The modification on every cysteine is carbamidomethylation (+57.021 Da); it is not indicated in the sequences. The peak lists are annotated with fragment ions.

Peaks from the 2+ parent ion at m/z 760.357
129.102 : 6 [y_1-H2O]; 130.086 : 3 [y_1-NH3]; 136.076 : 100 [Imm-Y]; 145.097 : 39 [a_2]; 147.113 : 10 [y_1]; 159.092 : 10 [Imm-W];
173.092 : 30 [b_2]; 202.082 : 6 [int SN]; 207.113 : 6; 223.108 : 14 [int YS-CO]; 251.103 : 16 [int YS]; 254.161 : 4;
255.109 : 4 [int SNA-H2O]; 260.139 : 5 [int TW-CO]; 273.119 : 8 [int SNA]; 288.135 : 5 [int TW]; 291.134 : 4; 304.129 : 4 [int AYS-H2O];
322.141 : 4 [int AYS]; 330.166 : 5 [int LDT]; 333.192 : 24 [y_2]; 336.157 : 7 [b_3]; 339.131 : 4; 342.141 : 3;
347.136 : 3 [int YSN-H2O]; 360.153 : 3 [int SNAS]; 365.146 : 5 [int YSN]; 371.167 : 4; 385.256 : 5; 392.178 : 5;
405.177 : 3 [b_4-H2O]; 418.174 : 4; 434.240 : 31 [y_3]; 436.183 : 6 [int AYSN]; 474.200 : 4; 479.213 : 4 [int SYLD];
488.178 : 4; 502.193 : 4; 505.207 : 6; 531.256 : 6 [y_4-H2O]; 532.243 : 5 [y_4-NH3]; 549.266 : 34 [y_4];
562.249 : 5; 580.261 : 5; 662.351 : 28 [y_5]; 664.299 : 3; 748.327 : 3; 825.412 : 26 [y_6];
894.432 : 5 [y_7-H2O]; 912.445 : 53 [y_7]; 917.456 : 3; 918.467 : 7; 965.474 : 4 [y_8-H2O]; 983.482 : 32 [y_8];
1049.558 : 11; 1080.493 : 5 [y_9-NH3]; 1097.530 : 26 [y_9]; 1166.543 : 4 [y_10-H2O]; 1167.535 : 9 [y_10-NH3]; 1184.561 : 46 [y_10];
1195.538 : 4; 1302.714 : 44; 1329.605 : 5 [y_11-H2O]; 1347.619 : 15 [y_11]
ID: TAYSNASYLDTWK, probability 99%
Mods: none
Chemical formula: C69H98N16O23
Monoisotopic mass: 1518.6991 Da
Cleavages seen: 11 of 12
Order not shown by the fragments: T1-A2

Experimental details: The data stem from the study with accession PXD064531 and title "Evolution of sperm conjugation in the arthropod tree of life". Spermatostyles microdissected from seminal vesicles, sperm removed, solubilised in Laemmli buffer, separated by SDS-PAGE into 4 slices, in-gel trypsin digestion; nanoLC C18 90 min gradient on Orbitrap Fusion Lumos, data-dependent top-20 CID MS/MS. Conditions of this sample: organism: Cuerna striata; material: spermatostyles (pooled from several males); extract: SDS-PAGE gel slice, in-gel tryptic digest; fraction: gel slice 4. enzyme=trypsin. The instrument in this experiment was Orbitrap Fusion Lumos.